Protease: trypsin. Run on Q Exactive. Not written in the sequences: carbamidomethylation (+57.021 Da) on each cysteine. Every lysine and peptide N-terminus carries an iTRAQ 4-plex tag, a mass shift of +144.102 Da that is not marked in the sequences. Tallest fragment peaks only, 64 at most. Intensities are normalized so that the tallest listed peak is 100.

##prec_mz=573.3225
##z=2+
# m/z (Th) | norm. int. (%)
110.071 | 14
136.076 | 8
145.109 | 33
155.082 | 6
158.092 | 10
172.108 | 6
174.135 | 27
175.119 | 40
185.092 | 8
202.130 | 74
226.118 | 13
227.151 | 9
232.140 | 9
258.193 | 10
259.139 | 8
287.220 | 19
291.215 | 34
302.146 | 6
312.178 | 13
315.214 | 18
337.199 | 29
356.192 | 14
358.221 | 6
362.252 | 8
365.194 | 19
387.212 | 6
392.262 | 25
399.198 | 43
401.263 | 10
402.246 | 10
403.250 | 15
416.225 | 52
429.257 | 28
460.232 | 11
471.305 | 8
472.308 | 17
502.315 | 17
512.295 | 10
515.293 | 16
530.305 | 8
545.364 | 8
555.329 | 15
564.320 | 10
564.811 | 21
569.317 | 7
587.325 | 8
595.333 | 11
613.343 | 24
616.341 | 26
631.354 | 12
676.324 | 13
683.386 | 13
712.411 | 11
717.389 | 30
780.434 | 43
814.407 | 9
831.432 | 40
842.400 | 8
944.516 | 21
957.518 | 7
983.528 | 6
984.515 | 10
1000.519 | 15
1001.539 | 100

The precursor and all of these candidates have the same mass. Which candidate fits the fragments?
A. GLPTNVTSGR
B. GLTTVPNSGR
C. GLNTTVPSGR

Answer: C
Per candidate, the matched b and y ions number 7 for A, 7 for B and 13 for C.

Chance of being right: 99%
Identified fragments:
175.119  y1
232.140  y2
416.225  y4
515.293  y5
616.341  y6
717.389  y7
831.432  y8
944.516  y9
202.130  b1
315.214  b2
429.257  b3
530.305  b4
631.354  b5
158.092  y1-NH3
302.146  y3-NH3
399.198  y4-NH3
814.407  y8-NH3
512.295  b4-H2O
613.343  b5-H2O
712.411  b6-H2O
174.135  a1
287.220  a2
401.263  a3
564.320  parent-H2O(2+)
564.811  parent-NH3(2+)
185.092  internal PS
145.109  whole tag